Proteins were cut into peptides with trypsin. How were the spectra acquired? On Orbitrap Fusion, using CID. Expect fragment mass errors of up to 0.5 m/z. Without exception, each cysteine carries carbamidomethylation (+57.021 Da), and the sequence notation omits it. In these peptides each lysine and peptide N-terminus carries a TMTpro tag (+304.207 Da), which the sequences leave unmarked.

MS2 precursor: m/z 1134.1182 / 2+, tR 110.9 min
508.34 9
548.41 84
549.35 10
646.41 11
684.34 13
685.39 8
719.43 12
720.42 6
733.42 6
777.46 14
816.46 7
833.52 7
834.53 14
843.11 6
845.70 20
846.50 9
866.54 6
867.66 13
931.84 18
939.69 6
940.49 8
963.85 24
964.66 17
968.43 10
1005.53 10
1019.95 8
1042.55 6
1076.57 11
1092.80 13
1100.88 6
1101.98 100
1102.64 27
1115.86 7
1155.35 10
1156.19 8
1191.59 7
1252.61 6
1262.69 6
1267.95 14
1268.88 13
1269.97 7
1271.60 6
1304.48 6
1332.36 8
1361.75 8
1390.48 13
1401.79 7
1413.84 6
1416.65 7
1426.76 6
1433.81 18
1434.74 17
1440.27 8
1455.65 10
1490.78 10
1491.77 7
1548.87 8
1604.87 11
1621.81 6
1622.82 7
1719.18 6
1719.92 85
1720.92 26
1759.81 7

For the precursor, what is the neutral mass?
From (m/z − 1.00728) × 2 we get 2266.222 Da.

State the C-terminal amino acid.
Lysine (K)

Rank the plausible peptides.
VLESTPAESSEGLDPK - secure

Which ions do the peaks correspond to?
548.41 (y(2)), 549.35 (y(2) M+1), 646.41 (b(3)), 733.42 (b(4)), 833.52 (y(5)), 834.53 (b(5)), 1433.81 (y(11)), 1491.77 (b(12)), 1604.87 (b(13)), 1621.81 (y(13)), 1622.82 (y(13) M+1), 1719.92 (b(14)), 1720.92 (b(14) M+1)

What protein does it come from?
Rap guanine nucleotide exchange factor 6 (RAPGEF6, Q8TEU7), residues 1454 to 1469.

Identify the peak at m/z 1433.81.
Assignment for m/z 1433.81: y(11), i.e. the last 11 residues (PAESSEGLDPK), charge 1+.

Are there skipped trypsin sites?
There are none.